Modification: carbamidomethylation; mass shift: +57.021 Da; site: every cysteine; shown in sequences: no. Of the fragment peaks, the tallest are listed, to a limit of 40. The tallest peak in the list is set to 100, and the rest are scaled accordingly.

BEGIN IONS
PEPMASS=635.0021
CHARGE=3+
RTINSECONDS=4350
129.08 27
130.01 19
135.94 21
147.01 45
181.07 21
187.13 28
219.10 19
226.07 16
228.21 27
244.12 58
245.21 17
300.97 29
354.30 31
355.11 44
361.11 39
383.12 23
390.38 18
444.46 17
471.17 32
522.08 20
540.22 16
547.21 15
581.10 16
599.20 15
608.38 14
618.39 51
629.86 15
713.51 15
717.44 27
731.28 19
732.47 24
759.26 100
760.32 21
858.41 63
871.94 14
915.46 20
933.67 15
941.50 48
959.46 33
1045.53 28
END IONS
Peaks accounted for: y1 +K at 147.01, y2 +P at 244.12, y5 +FVQ at 618.39, y6 +V at 717.44, y9 +TLN at 1045.53, b2 +AG at 129.08, b7 at 759.26, b8 +V at 858.41, b9 +T at 959.46, y2-H2O at 226.07, a7 at 731.28, y4 or b9-H2O++ at 471.17, b7 13C at 760.32
Proposed sequence: AGERSEEVTLNVFVQPK [confident, 99%]
Error: -0.1 ppm
Matched intensity: 47%
From protein: Neural cell adhesion molecule 1a isoform X1 (ncam1a, A0AB32TEP5)
Protein's organism: Danio rerio
Neutral mass: 1901.984 Da

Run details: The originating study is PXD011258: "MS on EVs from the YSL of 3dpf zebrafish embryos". Derived from Danio rerio. Peptides were generated by digestion with trypsin. Recorded with HCD fragmentation (instrument: LTQ Orbitrap). Fragments were measured at unit resolution, so match them within 0.5 m/z.